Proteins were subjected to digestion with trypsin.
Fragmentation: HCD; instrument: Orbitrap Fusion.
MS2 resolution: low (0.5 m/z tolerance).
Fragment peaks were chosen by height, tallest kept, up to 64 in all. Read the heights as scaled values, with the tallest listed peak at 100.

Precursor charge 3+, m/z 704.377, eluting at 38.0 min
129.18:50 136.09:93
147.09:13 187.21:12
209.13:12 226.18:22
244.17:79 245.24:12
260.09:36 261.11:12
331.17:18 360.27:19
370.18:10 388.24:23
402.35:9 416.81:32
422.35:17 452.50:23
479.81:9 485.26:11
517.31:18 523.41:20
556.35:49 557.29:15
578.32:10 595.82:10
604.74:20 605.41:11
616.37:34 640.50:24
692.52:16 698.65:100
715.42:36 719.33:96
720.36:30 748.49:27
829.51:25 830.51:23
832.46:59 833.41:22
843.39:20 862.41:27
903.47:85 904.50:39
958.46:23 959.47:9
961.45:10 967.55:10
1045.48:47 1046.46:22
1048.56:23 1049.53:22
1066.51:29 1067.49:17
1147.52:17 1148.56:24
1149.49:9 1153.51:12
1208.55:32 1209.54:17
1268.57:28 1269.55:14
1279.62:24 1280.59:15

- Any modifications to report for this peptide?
  None.

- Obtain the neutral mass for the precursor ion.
  By the relation M = (m/z − 1.00728) × 3, M is 2110.109 Da.

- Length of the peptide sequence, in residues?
  Residue count: 19.

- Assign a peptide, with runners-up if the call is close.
  RNTLAYLAYSDKVVEGSPK
Assignment confidence: 99%

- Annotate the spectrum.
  [(129.18, "a1"), (136.09, "Y immonium"), (147.09, "y1"), (226.18, "y2-H2O"), (244.17, "y2"), (331.17, "y3"), (360.27, "b6²⁺"), (370.18, "y4-H2O"), (388.24, "y4"), (416.81, "b7²⁺"), (422.35, "y8²⁺"), (452.50, "b8²⁺"), (479.81, "y9²⁺"), (485.26, "b4"), (517.31, "y5"), (523.41, "y10²⁺"), (556.35, "b5"), (557.29, "b5 M+1"), (595.82, "y11-H2O²⁺"), (604.74, "y11²⁺"), (616.37, "y6"), (640.50, "y12²⁺"), (715.42, "y7"), (719.33, "b6"), (720.36, "b6 M+1"), (748.49, "b13²⁺"), (832.46, "b7"), (833.41, "b7 M+1"), (843.39, "y8"), (862.41, "b15²⁺"), (903.47, "b8"), (904.50, "b8 M+1"), (958.46, "y9"), (959.47, "y9 M+1"), (1045.48, "y10"), (1046.46, "y10 M+1"), (1048.56, "b9-H2O"), (1066.51, "b9"), (1067.49, "b9 M+1"), (1153.51, "b10"), (1208.55, "y11"), (1209.54, "y11 M+1"), (1268.57, "b11"), (1269.55, "b11 M+1"), (1279.62, "y12"), (1280.59, "y12 M+1")]

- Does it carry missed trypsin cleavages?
  2, after R1 and K12.